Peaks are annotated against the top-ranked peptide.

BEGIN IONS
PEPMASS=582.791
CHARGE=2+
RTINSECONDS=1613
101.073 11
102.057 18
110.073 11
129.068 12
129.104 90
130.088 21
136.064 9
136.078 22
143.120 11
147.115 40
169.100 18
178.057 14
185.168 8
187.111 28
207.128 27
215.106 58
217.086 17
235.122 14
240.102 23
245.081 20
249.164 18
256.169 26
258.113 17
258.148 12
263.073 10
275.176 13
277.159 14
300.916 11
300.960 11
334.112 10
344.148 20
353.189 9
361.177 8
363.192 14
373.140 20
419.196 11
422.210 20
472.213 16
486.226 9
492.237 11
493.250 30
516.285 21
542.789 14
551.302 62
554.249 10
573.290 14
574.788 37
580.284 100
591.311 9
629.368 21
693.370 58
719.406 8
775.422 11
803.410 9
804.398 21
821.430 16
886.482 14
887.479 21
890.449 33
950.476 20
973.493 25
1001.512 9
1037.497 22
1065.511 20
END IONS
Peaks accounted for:
m/z 147.115: y(1) +K
m/z 275.176: y(2) +Q
m/z 422.210: y(3) +M[Oxidation]
m/z 493.250: y(4) +A
m/z 580.284: y(5) +S
m/z 693.370: y(6) +L
m/z 821.430: y(7) +Q
m/z 950.476: y(8) +E
m/z 1065.511: y(9) +D
m/z 215.106: b(2) +VD
m/z 344.148: b(3) +E
m/z 472.213: b(4) +Q
m/z 129.104: y(1)-H2O
m/z 130.088: y(1)-NH3
m/z 258.148: y(2)-NH3
m/z 516.285: y(5)-CH4SO
m/z 629.368: y(6)-CH4SO
m/z 804.398: y(7)-NH3
m/z 187.111: a(2)
m/z 373.140: int(DEQ)
m/z 486.226: int(DEQL)
m/z 101.073: Imm-Q
m/z 102.057: Imm-E
ID: VDEQLSAM[Oxidation]QK
Probability correct: 99%
Bonds covered: 9 of 9 | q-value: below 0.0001 | Neutral mass: 1163.567 Da | Order taken from the database: none

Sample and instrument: Recorded for this sample: material: bacterial cells; medium: meat simulation medium; time: exponential growth phase. Digestion of the proteins employed trypsin. Acquisition details: instrument Q Exactive HF-X, fragmentation HCD.